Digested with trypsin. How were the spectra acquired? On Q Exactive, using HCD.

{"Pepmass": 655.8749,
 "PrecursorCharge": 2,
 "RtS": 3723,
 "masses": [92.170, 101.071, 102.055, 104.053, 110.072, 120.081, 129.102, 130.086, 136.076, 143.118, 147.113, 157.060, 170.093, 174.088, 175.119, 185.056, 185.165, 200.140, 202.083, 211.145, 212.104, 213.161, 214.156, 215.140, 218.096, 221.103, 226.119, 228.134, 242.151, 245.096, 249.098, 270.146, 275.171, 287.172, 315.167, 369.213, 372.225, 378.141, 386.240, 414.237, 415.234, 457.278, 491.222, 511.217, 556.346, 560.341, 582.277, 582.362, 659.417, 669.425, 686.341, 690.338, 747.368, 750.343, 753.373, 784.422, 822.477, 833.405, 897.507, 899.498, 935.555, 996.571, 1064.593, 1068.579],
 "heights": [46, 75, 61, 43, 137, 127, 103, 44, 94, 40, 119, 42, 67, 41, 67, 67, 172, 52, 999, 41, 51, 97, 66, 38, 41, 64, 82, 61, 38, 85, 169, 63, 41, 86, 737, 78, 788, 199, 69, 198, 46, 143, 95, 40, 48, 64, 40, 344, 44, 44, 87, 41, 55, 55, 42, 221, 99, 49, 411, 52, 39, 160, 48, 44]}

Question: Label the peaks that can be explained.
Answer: 129.102 is y1-H2O | 130.086 is y1-NH3 | 147.113 is y1 | 174.088 is a2 | 185.056 is b2-NH3 | 185.165 is internal LV-CO | 200.140 is y2-H2O | 202.083 is b2 | 211.145 is internal PI | 213.161 is internal LV | 226.119 is internal PGA | 228.134 is internal NL | 275.171 is y3 | 287.172 is a3 | 315.167 is b3 | 372.225 is y4 | 386.240 is a4 | 414.237 is b4 | 582.362 is y6 | 784.422 is y8 | 897.507 is y9 | 996.571 is y10

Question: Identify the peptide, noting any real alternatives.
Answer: SNLVISDPIPGAK
Certainty: very likely
Alternative assignments: AKDVLAKFQYK, long shot
More than one sequence is compatible with the scan.

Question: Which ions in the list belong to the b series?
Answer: b2, b3 and b4.